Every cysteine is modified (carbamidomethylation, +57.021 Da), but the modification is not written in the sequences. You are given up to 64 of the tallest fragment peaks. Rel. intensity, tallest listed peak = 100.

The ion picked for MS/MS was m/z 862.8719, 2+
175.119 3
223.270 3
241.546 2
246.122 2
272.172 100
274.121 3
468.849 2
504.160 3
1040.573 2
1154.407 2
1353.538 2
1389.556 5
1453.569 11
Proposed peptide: SWGEVCDM[+15.9949]TAGKDPR, probability 0.60
Precursor neutral mass: 1723.729 Da
Assigned peaks: {"175.119": "y1", "246.122": "a2", "272.172": "y2", "274.121": "b2", "1453.569": "b13"}

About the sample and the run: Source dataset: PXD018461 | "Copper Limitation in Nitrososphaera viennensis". Sample: Nitrososphaera viennensis EN76. Experimental condition: strain: EN76; material: cells; treatment: copper limitation (TETA chelator); time: 13 days; extract: TRIzol protein extract. Peptides were produced with trypsin as the protease. Mass spectrometer: Q Exactive Plus. Fragment peaks have been charge-reduced to 1+ wherever their charge could be determined.